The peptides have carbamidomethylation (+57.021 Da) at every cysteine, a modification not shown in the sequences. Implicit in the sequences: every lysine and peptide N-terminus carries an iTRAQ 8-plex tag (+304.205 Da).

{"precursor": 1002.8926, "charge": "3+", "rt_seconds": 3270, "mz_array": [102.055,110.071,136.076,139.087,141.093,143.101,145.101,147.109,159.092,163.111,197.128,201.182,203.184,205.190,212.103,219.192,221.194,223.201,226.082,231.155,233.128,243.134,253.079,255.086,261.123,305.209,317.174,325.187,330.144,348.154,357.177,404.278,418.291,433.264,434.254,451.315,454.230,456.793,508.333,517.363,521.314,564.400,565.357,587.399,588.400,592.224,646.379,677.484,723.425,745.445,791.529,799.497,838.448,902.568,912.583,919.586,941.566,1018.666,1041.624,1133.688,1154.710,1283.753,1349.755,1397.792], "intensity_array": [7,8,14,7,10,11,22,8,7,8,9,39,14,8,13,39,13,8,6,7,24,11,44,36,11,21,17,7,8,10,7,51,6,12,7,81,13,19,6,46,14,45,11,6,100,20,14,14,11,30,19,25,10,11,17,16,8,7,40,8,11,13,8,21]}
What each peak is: 451.315 [y1 +K] | 564.400 [y2 +L] | 677.484 [y3 +L] | 791.529 [y4 +N] | 919.586 [y5 +Q] | 1018.666 [y6 +V] | 1133.688 [y7 +D] | 1349.755 [y9 +SE] | 404.278 [b1 +V] | 517.363 [b2 +L] | 588.400 [b3 +A] | 799.497 [b5 +PN] | 912.583 [b6 +I] | 1041.624 [b7 +E] | 1154.710 [b8 +I] | 1283.753 [b9 +E] | 1397.792 [b10 +N] | 902.568 [y5-NH3] | 212.103 [internal PN] | 233.128 [internal PY-CO] | 243.134 [internal IE] | 261.123 [internal PY] | 325.187 [internal PNI] | 330.144 [internal PYS-H2O] | 348.154 [internal PYS] | 357.177 [internal NIE] | 454.230 [internal PNIE] | 592.224 [internal PYSED] | 102.055 [immonium E] | 136.076 [immonium Y]
Match: VLAPNIEIENPYSEDVQNLLK - 99%
Modifications: only the fixed ones
Monoisotopic mass: 3005.6535 Da
Explained intensity: 58%
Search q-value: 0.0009
Protein: Laminin subunit beta-1 (C7M84_007646, A0A423TBN1)
Protein positions: 140-160

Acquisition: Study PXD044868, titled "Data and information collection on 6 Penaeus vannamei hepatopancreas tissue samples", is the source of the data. Organism: Penaeus vannamei. Digested with trypsin. Source instrument: Q Exactive HF.